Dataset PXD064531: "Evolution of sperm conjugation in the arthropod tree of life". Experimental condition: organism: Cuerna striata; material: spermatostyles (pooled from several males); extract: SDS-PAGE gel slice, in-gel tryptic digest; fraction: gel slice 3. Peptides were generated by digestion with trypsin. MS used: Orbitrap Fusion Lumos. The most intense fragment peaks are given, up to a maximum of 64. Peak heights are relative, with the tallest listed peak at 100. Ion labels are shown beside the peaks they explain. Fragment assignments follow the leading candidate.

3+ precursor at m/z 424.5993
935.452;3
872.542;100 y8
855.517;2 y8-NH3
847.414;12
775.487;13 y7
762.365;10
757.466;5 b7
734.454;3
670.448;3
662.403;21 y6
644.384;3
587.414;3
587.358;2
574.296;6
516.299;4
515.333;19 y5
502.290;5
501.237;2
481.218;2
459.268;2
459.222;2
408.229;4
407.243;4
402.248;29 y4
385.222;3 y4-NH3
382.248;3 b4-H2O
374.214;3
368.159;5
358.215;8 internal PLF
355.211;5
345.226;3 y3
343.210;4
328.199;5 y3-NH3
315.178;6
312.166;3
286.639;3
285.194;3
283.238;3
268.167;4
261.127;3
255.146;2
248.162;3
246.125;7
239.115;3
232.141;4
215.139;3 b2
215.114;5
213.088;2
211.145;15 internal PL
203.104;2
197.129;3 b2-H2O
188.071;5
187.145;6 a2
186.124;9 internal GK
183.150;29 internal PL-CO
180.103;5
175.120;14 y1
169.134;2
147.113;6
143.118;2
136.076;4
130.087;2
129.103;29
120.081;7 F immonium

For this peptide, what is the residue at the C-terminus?
It is arginine (R).

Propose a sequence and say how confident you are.
ITGKPLFLGGIR, probability 99%

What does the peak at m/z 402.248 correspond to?
Ion y4 is the peak at m/z 402.248: the last 4 residues (GGIR), charge 1+.

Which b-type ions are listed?
b2 and b7.

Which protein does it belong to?
Glutamate dehydrogenase (g.30546, A0A1B6F7Z4, Cuerna arida), residues 240 to 251.